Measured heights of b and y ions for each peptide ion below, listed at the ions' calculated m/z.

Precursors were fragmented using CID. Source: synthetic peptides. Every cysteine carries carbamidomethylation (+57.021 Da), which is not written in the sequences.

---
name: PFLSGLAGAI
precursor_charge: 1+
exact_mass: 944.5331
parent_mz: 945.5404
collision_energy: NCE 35
msms:
  358.213: 0.050  # b3
  445.245: 0.050  # b4
  501.303: 0.190  # y6
  502.266: 0.070  # b5
  588.335: 0.070  # y7
  615.350: 0.250  # b6
  686.387: 0.310  # b7
  701.419: 0.120  # y8
  743.409: 0.200  # b8
  814.446: 1.000  # b9

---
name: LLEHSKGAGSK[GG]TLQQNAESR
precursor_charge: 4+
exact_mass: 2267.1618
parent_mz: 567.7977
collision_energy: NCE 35
msms:
  175.119: 0.010  # y1
  227.175: 0.130  # b2
  231.619: 0.010  # y4(2+)
  262.151: 0.350  # y2
  352.670: 0.060  # y6(2+)
  354.706: 0.050  # b6(2+)
  356.218: 0.040  # b3
  383.216: 0.010  # b7(2+)
  391.194: 0.410  # y3
  408.223: 0.100  # b11(3+)
  416.699: 0.040  # y7(2+)
  418.735: 0.060  # b8(2+)
  430.225: 0.010  # y10(3+)
  447.246: 0.030  # b9(2+)
  459.236: 0.030  # y11(3+)
  462.231: 0.560  # y4
  473.241: 0.130  # y8(2+)
  478.243: 0.030  # y12(3+)
  479.600: 0.230  # b13(3+)
  490.762: 0.030  # b10(2+)
  493.277: 0.050  # b4
  520.929: 0.040  # y14(3+)
  522.286: 0.370  # b14(3+)
  523.765: 0.130  # y9(2+)
  576.274: 0.430  # y5
  580.309: 0.040  # b5
  592.638: 0.090  # y16(3+)
  602.987: 0.290  # b16(3+)
  611.831: 0.120  # b11(2+)
  626.666: 0.330  # b17(3+)
  638.324: 0.320  # y17(3+)
  644.834: 0.030  # y10(2+)
  662.354: 0.140  # b12(2+)
  669.680: 0.340  # b18(3+)
  681.339: 1.000  # y18(3+)
  688.350: 0.060  # y11(2+)
  698.691: 0.020  # b19(3+)
  704.332: 0.450  # y6
  708.404: 0.130  # b6
  716.861: 0.130  # y12(2+)
  718.896: 0.340  # b13(2+)
  752.379: 0.030  # y13(2+)
  765.425: 0.030  # b7
  780.890: 0.070  # y14(2+)
  782.926: 0.340  # b14(2+)
  832.391: 0.100  # y7
  836.462: 0.030  # b8
  846.955: 0.150  # b15(2+)
  888.453: 0.020  # y16(2+)
  893.484: 0.020  # b9
  903.977: 0.010  # b16(2+)
  945.475: 0.020  # y8
  1046.522: 0.010  # y9

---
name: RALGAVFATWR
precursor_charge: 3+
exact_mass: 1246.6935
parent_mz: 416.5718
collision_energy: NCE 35
msms:
  175.119: 0.070  # y1
  199.629: 0.030  # b4(2+)
  231.627: 0.070  # y3(2+)
  235.148: 0.020  # b5(2+)
  267.145: 0.090  # y4(2+)
  284.682: 0.220  # b6(2+)
  341.230: 0.550  # b3
  358.216: 0.530  # b7(2+)
  361.198: 0.130  # y2
  390.214: 0.050  # y6(2+)
  393.735: 0.630  # b8(2+)
  398.251: 0.130  # b4
  444.259: 0.220  # b9(2+)
  462.246: 0.450  # y3
  469.288: 0.510  # b5
  510.785: 0.040  # y9(2+)
  533.283: 0.410  # y4
  537.298: 0.030  # b10(2+)
  568.357: 1.000  # b6
  680.352: 0.240  # y5
  715.425: 0.120  # b7
  786.462: 0.020  # b8

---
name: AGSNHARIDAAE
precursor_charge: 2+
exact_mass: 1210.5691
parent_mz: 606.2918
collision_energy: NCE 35
msms:
  219.098: 0.020  # y2
  290.135: 0.020  # y3
  347.673: 0.020  # b7(2+)
  404.215: 0.030  # b8(2+)
  441.725: 0.030  # y8(2+)
  461.728: 0.410  # b9(2+)
  467.200: 0.090  # b5
  497.247: 0.620  # b10(2+)
  498.746: 0.080  # y9(2+)
  518.246: 0.020  # y5
  532.765: 1.000  # b11(2+)
  538.237: 0.100  # b6
  542.263: 0.110  # y10(2+)
  570.773: 0.070  # y11(2+)
  674.347: 0.100  # y6
  694.338: 0.060  # b7
  745.384: 0.130  # y7
  807.422: 0.070  # b8
  882.443: 0.070  # y8
  922.449: 0.070  # b9
  993.486: 0.030  # b10
  1064.523: 0.040  # b11

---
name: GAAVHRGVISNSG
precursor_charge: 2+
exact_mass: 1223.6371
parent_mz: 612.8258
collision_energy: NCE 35
msms:
  200.103: 0.080  # b3
  277.114: 0.040  # y3
  296.669: 0.010  # b6(2+)
  299.171: 0.070  # b4
  325.180: 0.020  # b7(2+)
  364.146: 0.130  # y4
  374.714: 0.120  # b8(2+)
  431.256: 0.310  # b9(2+)
  436.230: 0.180  # b5
  463.744: 0.200  # y9(2+)
  474.772: 0.240  # b10(2+)
  477.230: 0.310  # y5
  513.278: 0.180  # y10(2+)
  531.794: 0.680  # b11(2+)
  548.797: 0.310  # y11(2+)
  575.310: 1.000  # b12(2+)
  576.299: 0.050  # y6
  584.315: 0.150  # y12(2+)
  592.331: 0.290  # b6
  633.320: 0.040  # y7
  649.353: 0.040  # b7
  748.421: 0.880  # b8
  789.421: 0.290  # y8
  861.505: 0.970  # b9
  926.480: 0.540  # y9
  948.537: 0.010  # b10
  1025.549: 0.060  # y10
  1062.580: 0.010  # b11
  1096.586: 0.020  # y11

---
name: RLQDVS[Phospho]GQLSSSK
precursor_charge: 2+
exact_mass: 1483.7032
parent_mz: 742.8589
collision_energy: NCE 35
msms:
  234.145: 0.040  # y2
  270.192: 0.040  # b2
  321.177: 0.060  # y3
  390.176: 0.040  # b6(2+)
  398.251: 0.090  # b3
  408.209: 0.200  # y4
  418.687: 0.020  # b7(2+)
  482.716: 0.020  # b8(2+)
  486.724: 0.010  # y9(2+)
  513.278: 1.000  # b4
  521.293: 0.150  # y5
  539.258: 0.100  # b9(2+)
  544.237: 0.020  # y10(2+)
  608.266: 0.030  # y11(2+)
  612.346: 0.440  # b5
  626.290: 0.010  # b11(2+)
  649.352: 0.100  # y6
  664.808: 0.040  # y12(2+)
  669.806: 0.070  # b12(2+)
  706.373: 0.460  # y7
  836.366: 0.010  # b7
  873.371: 0.150  # y8
  964.425: 0.080  # b8
  972.440: 0.220  # y9
  1077.509: 0.130  # b9
  1087.467: 0.030  # y10
  1164.541: 0.030  # b10
  1251.573: 0.010  # b11
  1328.609: 0.010  # y12
  1338.605: 0.030  # b12

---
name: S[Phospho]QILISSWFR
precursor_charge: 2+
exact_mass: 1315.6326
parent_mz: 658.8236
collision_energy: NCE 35
msms:
  296.064: 0.060  # b2
  322.187: 0.090  # y2
  409.148: 0.390  # b3
  508.267: 0.110  # y3
  511.295: 0.040  # y8(2+)
  522.232: 0.310  # b4
  595.299: 0.190  # y4
  635.316: 0.310  # b5
  682.331: 1.000  # y5
  722.348: 0.020  # b6
  795.415: 0.560  # y6
  809.380: 0.020  # b7
  908.499: 0.440  # y7
  995.460: 0.020  # b8
  1021.583: 0.080  # y8